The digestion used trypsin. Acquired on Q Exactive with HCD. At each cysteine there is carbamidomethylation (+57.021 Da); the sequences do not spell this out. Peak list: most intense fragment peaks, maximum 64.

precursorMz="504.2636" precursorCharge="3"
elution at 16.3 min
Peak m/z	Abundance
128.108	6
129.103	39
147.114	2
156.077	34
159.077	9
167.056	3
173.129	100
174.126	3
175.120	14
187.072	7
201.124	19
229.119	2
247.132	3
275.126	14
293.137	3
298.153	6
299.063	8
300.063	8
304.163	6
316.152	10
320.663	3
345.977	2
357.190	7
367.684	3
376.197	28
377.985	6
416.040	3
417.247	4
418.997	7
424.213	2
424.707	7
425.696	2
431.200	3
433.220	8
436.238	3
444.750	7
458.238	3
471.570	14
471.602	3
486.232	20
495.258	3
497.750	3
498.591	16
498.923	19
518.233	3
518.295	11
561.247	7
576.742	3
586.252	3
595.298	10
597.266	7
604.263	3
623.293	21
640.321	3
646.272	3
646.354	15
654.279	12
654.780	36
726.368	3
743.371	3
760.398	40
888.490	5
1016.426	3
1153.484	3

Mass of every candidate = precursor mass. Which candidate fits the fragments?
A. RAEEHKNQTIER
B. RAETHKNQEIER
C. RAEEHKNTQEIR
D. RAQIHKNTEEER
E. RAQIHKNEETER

Candidate A.

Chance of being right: 99%
Labelled peaks:
* 760.398 = y6
* 376.197 = b6 2+
* 623.293 = b5
* 486.232 = b4
* 498.923 = precursor-NH3 3+ isotope
* 498.591 = precursor-NH3 3+
* 646.354 = y5
* 175.120 = y1
* 518.295 = y4
* 595.298 = a5
* 433.220 = b7 2+
* 357.190 = b3
* 444.750 = y7 2+
* 424.707 = b7-NH3 2+
* 304.163 = y2
* 888.490 = y7
* 417.247 = y3
* 458.238 = a4
* 367.684 = b6-NH3 2+
* 743.371 = y6-NH3
* 436.238 = y7-NH3 2+
* 424.213 = b7-H2O 2+